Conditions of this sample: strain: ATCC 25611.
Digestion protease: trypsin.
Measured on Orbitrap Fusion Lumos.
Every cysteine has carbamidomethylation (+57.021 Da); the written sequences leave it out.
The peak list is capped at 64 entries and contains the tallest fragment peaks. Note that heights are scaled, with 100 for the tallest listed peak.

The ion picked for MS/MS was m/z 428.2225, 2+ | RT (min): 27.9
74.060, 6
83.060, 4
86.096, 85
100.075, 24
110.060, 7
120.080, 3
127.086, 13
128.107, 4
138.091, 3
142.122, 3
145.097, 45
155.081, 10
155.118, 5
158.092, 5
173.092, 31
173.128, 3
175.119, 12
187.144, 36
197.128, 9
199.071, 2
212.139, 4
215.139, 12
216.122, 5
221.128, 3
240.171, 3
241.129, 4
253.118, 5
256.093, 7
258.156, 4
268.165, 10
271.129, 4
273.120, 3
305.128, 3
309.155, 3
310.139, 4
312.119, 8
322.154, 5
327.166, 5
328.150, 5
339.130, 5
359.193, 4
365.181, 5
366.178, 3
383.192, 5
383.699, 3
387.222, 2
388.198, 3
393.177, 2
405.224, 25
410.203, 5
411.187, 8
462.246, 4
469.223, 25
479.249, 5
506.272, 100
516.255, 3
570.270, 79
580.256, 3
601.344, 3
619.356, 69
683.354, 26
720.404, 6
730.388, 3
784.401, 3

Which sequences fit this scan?
ATITFM[+15.9949]R (prob. 0.99)

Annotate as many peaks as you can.
imm(T) = 74.060, imm(L/I) = 86.096, imm(F) = 120.080, a2 = 145.097, b2-H2O = 155.081, y1-NH3 = 158.092, b2 = 173.092, y1 = 175.119, TI-CO internal = 187.144, TI-H2O internal = 197.128, TI internal = 215.139, y2-CH4SO = 258.156, b3-H2O = 268.165, y2-NH3 = 305.128, y2 = 322.154, y6-H2O^2 = 383.699, b4 = 387.222, y3-CH4SO = 405.224, y3 = 469.223, y4-CH4SO = 506.272, y4 = 570.270, y5-CH4SO = 619.356, y5 = 683.354, y6-CH4SO = 720.404, y6 = 784.401

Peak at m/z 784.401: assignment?
Peak at m/z 784.401, assigned y6: the last 6 residues (TITFMR), charge 1+.